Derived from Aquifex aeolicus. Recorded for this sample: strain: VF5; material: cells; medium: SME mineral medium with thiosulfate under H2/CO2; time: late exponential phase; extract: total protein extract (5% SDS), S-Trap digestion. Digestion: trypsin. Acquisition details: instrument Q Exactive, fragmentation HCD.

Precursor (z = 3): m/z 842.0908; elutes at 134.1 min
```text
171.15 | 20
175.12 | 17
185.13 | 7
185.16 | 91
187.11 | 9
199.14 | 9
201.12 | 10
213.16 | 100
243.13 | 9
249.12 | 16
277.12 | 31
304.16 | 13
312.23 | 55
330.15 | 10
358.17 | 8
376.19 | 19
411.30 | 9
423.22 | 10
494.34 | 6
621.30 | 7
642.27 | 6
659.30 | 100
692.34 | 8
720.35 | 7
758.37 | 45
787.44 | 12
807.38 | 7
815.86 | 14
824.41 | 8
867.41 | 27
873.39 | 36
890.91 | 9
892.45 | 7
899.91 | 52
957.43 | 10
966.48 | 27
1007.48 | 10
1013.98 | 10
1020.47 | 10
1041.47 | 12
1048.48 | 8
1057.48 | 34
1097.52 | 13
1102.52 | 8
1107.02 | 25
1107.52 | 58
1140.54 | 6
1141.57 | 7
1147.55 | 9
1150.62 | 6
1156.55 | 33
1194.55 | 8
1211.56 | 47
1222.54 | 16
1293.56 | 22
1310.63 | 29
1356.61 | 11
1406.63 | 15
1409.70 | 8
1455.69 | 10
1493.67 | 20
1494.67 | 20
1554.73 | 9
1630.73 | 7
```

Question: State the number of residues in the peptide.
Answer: Residue count: 23.

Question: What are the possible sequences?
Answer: VIVVSLDPAHSLADSFDVPEEER [near certain, 99%]

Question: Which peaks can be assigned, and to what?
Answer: {"internal VV-CO": 171.15, "y1+": 175.12, "internal LA": 185.13, "a2+": 185.16, "internal VS": 187.11, "internal VV": 199.14, "internal SL": 201.12, "b2+": 213.16, "y2+": 304.16, "b3+": 312.23, "y5++": 330.15, "b4+": 411.30, "y5-NH3+": 642.27, "y5+": 659.30, "y6+": 758.37, "y14++": 815.86, "y7+": 873.39, "y16-H2O++": 890.91, "y16++": 899.91, "y17++": 957.43, "y18++": 1013.98, "y8+": 1020.47, "y19-H2O++": 1048.48, "y19++": 1057.48, "y20++": 1107.02, "y20++ iso1": 1107.52, "y21-H2O++": 1147.55, "y21++": 1156.55, "y10+": 1222.54, "y11+": 1293.56, "y12+": 1406.63, "y13+": 1493.67, "y13+ iso1": 1494.67, "y14+": 1630.73}

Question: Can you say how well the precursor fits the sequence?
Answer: The error is +0.5 ppm relative to the theoretical m/z of 842.0904.

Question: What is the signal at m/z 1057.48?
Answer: Assignment for m/z 1057.48: y19++, i.e. the last 19 residues (SLDPAHSLADSFDVPEEER), charge 2+.

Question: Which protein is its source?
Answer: Putative arsenical pump-driving ATPase 1 (arsA1, O66908), residues 32 to 54.